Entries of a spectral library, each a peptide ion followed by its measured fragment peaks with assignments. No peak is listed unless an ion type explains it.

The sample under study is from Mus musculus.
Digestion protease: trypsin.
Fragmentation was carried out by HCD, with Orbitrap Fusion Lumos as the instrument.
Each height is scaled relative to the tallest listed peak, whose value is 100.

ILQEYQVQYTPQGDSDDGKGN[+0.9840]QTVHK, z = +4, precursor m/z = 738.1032
| 198.124 | 7 | int. PQ-CO
| 199.181 | 25 | a2
| 226.119 | 22 | int. PQ
| 227.176 | 11 | b2
| 228.135 | 12 | int. QV
| 237.125 | 7 | int. YT-CO
| 242.150 | 8 | int. LQ
| 247.108 | 5 | int. YT-H2O
| 258.109 | 14 | int. QE
| 264.135 | 4 | int. YQ-CO
| 265.119 | 7 | int. YT
| 266.162 | 15 | y2-H2O
| 283.141 | 5 | int. PQG
| 284.173 | 33 | y2
| 292.130 | 18 | int. YQ
| 355.235 | 13 | b3
| 371.194 | 6 | int. LQE
| 375.167 | 5 | int. QYT-H2O
| 383.241 | 5 | y3
| 391.198 | 5 | int. YQV
| 393.179 | 6 | int. QYT
| 398.168 | 14 | int. PQGD
| 403.163 | 10 | int. QEY-H2O
| 421.173 | 18 | int. QEY
| 484.281 | 15 | b4
| 520.245 | 5 | int. EYQV
| 534.259 | 7 | y10-NH3^2
| 542.774 | 5 | y10^2
| 549.233 | 8 | int. QEYQ
| 561.926 | 21 | y16^3
| 595.321 | 6 | y5-NH3
| 600.227 | 7 | int. PQGDSD
| 612.346 | 11 | y5
| 619.345 | 4 | a5
| 643.804 | 5 | y12^2
| 647.342 | 13 | b5
| 701.314 | 4 | y13^2
| 720.817 | 5 | y14-H2O^2
| 729.828 | 22 | y14^2
| 758.369 | 5 | b6-NH3
| 766.381 | 4 | y7-H2O
| 775.400 | 27 | b6
| 784.395 | 22 | y7
| 784.852 | 5 | y15-H2O^2
| 793.858 | 8 | y15^2
| 794.360 | 9 | y15^2 isotope
| 833.379 | 15 | y16-H2O^2
| 833.880 | 17 | y16-H2O^2 isotope
| 842.384 | 100 | y16^2
| 857.443 | 4 | b7-NH3
| 874.468 | 15 | b7
| 883.904 | 4 | y17-H2O^2
| 884.405 | 6 | y17-H2O^2 isotope
| 892.906 | 13 | y17^2
| 893.411 | 16 | y17^2 isotope
| 912.484 | 4 | y8
| 965.435 | 6 | y18-H2O^2
| 969.513 | 19 | y9
| 974.439 | 8 | y18^2
| 985.499 | 4 | b8-NH3
| 1002.526 | 12 | b8
| 1029.958 | 7 | y19-NH3^2
| 1084.536 | 10 | y10
| 1199.567 | 4 | y11
| 1286.587 | 12 | y12
| 1458.646 | 16 | y14
| 1683.759 | 4 | y16
Estimated confidence: 98%

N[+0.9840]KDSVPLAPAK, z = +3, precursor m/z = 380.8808
| 129.102 | 63 | y1-H2O
| 130.086 | 23 | y1-NH3
| 141.102 | 17 | int. AP-CO
| 147.112 | 44 | y1
| 158.105 | 3 | y3^2
| 159.112 | 3 | int. SV-CO
| 169.097 | 26 | int. AP
| 183.149 | 30 | int. PL-CO
| 187.107 | 8 | int. SV
| 197.128 | 4 | int. VP
| 200.138 | 5 | y2-H2O
| 201.122 | 4 | y2-NH3
| 203.067 | 3 | int. DS
| 211.144 | 17 | int. PL
| 214.592 | 3 | b4-H2O^2
| 218.150 | 24 | y2
| 226.118 | 20 | b2-H2O
| 227.102 | 6 | b2-NH3
| 240.134 | 7 | int. APA
| 244.129 | 12 | b2
| 282.181 | 16 | int. PLA
| 297.193 | 8 | y3-H2O
| 298.692 | 23 | y6^2
| 315.203 | 100 | y3
| 341.146 | 19 | b3-H2O
| 359.157 | 26 | b3
| 368.233 | 4 | y4-H2O
| 379.234 | 4 | int. PLAP
| 386.240 | 47 | y4
| 428.177 | 11 | b4-H2O
| 446.190 | 23 | b4
| 499.325 | 20 | y5
| 517.264 | 8 | a5
| 527.243 | 6 | b5-H2O
| 528.236 | 4 | b5-NH3
| 545.257 | 19 | b5
| 596.378 | 24 | y6
Estimated confidence: 99%

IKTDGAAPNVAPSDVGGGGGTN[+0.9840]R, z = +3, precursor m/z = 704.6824
| 157.096 | 6 | int. VG
| 159.075 | 2 | int. GT
| 169.096 | 13 | int. AP
| 175.118 | 16 | y1
| 185.091 | 6 | int. PS
| 212.102 | 14 | int. PN
| 216.097 | 6 | y4-NH3^2
| 240.133 | 2 | int. AAP
| 242.185 | 3 | b2
| 244.092 | 3 | int. DGA
| 268.164 | 5 | int. VAP
| 272.133 | 6 | y2-H2O
| 273.117 | 3 | y2-NH3
| 282.108 | 7 | int. PSD-H2O
| 290.145 | 8 | y2
| 300.118 | 20 | int. PSD
| 311.171 | 8 | int. PNV
| 382.208 | 7 | int. APNV
| 399.186 | 5 | int. PSDV
| 434.730 | 5 | b9^2
| 505.240 | 3 | y5
| 537.744 | 20 | y12^2
| 562.255 | 8 | y6
| 573.263 | 5 | y13^2
| 586.314 | 5 | b6
| 619.279 | 12 | y7
| 639.342 | 2 | b7-H2O
| 657.356 | 22 | b7
| 676.301 | 63 | y8
| 775.369 | 25 | y9
| 868.452 | 35 | b9
| 890.399 | 16 | y10
| 959.413 | 2 | y11-H2O
| 967.519 | 13 | b10
| 977.428 | 20 | y11
| 1020.544 | 5 | b11-H2O
| 1021.533 | 4 | b11-NH3
| 1038.549 | 18 | b11
| 1056.479 | 8 | y12-H2O
| 1057.463 | 5 | y12-NH3
| 1074.480 | 100 | y12
| 1145.517 | 12 | y13
| 1337.671 | 3 | b14
Estimated confidence: 98%